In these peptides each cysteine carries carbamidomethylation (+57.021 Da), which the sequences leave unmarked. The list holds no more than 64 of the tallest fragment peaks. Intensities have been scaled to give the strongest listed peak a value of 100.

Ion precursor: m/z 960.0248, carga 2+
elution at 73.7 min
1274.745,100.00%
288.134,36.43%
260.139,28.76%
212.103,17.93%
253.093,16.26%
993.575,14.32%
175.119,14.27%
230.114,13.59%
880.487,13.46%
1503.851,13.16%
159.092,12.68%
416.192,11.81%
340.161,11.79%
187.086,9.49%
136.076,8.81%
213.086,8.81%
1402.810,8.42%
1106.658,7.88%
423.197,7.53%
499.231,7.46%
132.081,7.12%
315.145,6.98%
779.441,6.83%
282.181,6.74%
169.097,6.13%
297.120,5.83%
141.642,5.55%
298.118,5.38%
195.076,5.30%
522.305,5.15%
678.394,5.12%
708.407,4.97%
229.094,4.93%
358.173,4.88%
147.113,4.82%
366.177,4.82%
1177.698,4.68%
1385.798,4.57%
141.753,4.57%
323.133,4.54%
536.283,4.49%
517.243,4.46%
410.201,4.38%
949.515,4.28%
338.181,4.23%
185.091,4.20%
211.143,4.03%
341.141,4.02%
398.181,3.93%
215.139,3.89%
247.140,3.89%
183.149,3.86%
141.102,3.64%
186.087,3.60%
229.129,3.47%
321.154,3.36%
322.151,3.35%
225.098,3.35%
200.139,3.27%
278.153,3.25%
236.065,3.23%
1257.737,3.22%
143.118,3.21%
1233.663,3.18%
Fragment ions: [(1274.745, "y12"), (288.134, "b2"), (260.139, "a2"), (212.103, "internal-QT-18"), (993.575, "y9"), (175.119, "y1"), (230.114, "internal-QT"), (880.487, "y8"), (1503.851, "y14"), (159.092, "immonium W"), (416.192, "b3"), (340.161, "internal-QTQ-18"), (136.076, "immonium Y"), (1402.810, "y13"), (1106.658, "y10"), (499.231, "b4-18"), (315.145, "internal-WQ"), (779.441, "y7"), (282.181, "internal-PAL"), (169.097, "internal-PA"), (522.305, "y4"), (708.407, "y6"), (358.173, "internal-QTQ"), (1177.698, "y11"), (517.243, "b4"), (338.181, "y2"), (398.181, "b3-18"), (215.139, "internal-LT"), (141.102, "internal-PA-28"), (321.154, "y2-17"), (1257.737, "y12-17")]
Proposed peptides: {"TWQTQPALLTASVALYR": "very high"}
Monoisotopic mass: 1918.0312 Da
Precursor mass error: +2.0 ppm
Matched intensity: 70%
Bonds covered: 13 of 16
Protein match: Malonyl CoA-acyl carrier protein transacylase (fabD, Q8X8I7)
Location: 59-75
Taxon: Escherichia coli
Measured neutral mass: 1918.035 Da

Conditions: The material is from Escherichia coli. The digestion used trypsin. Instrument used: Q Exactive. Fragmentation used: HCD.